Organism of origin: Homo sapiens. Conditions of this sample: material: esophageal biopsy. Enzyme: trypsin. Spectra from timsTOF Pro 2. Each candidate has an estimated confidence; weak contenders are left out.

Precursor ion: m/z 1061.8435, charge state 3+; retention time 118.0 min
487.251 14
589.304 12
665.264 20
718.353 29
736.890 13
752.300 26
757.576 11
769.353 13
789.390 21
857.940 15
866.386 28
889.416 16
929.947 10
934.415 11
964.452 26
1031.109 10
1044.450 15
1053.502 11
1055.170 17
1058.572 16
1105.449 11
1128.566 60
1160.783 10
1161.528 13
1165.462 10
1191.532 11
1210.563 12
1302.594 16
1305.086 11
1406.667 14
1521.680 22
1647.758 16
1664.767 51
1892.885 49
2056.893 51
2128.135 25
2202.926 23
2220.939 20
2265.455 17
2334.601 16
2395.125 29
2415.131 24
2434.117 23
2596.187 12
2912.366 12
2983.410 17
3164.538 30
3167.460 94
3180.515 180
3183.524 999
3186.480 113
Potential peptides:
* QRDSEM(+15.99)GQQSLLFQIDYPEIAEGIM(+15.99)PR: 0.90
Modified residues: oxidation on M6 and oxidation on M25
Chemical formula: C136H215N37O47S2
Calculated mass: 3182.5012 Da
Backbone bonds with an ion: 8 of 26
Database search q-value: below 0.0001
Species: Homo sapiens
Order not shown by the fragments: Q1-Q14, P18-I20, G23-M25, P26-R27
Assignments:
1128.566,y10+
1664.767,b14+
1892.885,b16+
2395.125,b20+
718.353,y6+
789.390,y7+
1647.758,b14-NH3+
889.416,b15++
1406.667,y12+
2912.366,b25+
589.304,y5+